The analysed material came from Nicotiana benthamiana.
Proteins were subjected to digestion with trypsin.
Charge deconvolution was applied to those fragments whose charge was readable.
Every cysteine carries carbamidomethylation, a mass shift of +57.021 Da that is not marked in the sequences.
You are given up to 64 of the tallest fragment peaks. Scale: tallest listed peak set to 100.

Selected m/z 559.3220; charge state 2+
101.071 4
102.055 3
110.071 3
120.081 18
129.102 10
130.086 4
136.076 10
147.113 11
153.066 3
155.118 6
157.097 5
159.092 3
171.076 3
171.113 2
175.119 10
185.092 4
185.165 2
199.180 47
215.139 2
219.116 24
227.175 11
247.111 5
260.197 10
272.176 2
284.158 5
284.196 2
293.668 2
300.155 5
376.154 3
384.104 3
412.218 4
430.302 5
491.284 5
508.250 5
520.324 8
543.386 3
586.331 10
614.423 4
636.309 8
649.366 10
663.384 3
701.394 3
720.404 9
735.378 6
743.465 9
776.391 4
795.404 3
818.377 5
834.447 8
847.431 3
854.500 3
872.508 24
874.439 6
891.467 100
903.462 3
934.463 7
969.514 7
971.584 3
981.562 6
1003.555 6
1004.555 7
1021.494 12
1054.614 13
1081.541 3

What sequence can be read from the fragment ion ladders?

The neutral mass of the precursor (m/z 559.3220, 2+) is 1116.629 Da.

Here is the y series, read from the C-terminus and starting from water plus a proton (19.018):
y1 175.119: +156.101 = R
y ion 520.324: +345.205 = a gap, not read here
y ion 649.366: +129.042 = E
y ion 720.404: +71.038 = A
y ion 834.447: +114.043 = N
y ion 891.467: +57.020 = G
y ion 1004.555: +113.088 = L/I
The gap from the last y ion to the whole peptide (MH+) is 113.08, which corresponds to L/I

b ladder as read from the N-terminus, with a proton (1.007) as the base:
b2 227.175: +226.168 = a mass that would fit L/I + L/I
b3 284.196: +57.021 = G

These singly charged ions give only part of the sequence: LLGNAE(345.205 Da)R. Each L may be isoleucine.

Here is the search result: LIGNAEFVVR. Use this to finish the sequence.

345.205 Da is FVV, whose residues add up to 345.205.
Its calculated mass is 1116.629 Da, and the precursor gives 1116.629.

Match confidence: 99%
Fragment assignments: 175.119: y1 | 520.324: y4 | 649.366: y5 | 720.404: y6 | 834.447: y7 | 891.467: y8 | 1004.555: y9 | 227.175: b2 | 284.196: b3 | 874.439: y8-NH3 | 199.180: a2 | 171.113: int(IG) | 102.055: immonium E | 120.081: immonium F